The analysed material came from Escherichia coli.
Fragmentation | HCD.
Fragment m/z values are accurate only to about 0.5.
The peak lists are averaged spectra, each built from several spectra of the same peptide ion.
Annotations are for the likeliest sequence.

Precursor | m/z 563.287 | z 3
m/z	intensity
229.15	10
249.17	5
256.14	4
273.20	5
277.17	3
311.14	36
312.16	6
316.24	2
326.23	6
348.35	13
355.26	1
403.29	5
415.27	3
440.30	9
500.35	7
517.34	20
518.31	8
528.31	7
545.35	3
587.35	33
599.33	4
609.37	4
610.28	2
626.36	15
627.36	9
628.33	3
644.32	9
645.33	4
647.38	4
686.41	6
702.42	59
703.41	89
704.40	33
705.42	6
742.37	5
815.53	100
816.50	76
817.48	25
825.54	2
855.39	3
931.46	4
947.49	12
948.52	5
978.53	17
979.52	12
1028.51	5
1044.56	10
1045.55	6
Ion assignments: a3 at 316.24; b3-H2O at 326.23; b4-H2O at 440.30; y4-NH3 at 500.35; y4 at 517.34; y4 iso1 at 518.31; b5-H2O at 626.36; b5 at 644.32; b5 iso1 at 645.33; y6-NH3 at 686.41; y6 at 703.41; y6 iso1 at 704.40; b7-NH3 at 855.39; y8 at 947.49; y8 iso1 at 948.52; y9 at 1044.56; y9 iso1 at 1045.55
ID: ETLNWPMIGEQLTR [probable, 90%]
Modifications: none
Bond coverage: 4 of 13
Protein match: Histidine biosynthesis bifunctional protein HisB (hisB, P06987)
Species: Escherichia coli
Order not fixed by the main ion series: E1-W5, M7-I8, G9-E10, Q11-R14